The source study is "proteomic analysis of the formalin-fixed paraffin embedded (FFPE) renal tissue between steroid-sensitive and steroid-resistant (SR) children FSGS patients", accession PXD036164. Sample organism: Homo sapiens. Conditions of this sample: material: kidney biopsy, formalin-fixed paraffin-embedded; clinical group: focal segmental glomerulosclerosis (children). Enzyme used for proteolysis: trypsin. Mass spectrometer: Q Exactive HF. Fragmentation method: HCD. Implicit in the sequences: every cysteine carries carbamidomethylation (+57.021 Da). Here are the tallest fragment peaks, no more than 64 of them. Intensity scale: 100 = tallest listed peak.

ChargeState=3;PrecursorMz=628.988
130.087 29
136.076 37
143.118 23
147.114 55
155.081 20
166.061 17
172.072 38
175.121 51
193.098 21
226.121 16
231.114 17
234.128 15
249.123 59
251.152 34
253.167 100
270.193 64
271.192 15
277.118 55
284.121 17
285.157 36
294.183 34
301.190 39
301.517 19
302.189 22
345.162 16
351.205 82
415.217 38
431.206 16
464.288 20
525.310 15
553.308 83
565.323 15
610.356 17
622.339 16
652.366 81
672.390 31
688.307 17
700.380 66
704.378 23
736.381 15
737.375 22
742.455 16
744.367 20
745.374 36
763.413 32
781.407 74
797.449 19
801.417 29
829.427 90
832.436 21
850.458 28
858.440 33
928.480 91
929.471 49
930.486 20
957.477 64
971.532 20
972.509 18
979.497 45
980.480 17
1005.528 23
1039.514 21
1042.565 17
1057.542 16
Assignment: IRPGEFEQFESTIGFK
Reliability: 90%
Mods: none
Chemical formula: C87H129N21O26
Theoretical neutral mass: 1883.9418 Da
Intensity explained: 55%
Protein's organism: Homo sapiens
Ions assigned: 147.114 (y1), 294.183 (y2), 351.205 (y3), 464.288 (y4), 652.366 (y6), 781.407 (y7), 928.480 (y8), 270.193 (b2), 553.308 (b5), 700.380 (b6), 829.427 (b7), 415.217 (b7++), 957.477 (b8), 130.087 (y1-NH3), 763.413 (y7-H2O), 1039.514 (y9-NH3), 253.167 (b2-NH3), 175.121 (b3-H2O++), 155.081 (internal PG), 249.123 (internal EF-CO), 277.118 (internal EF)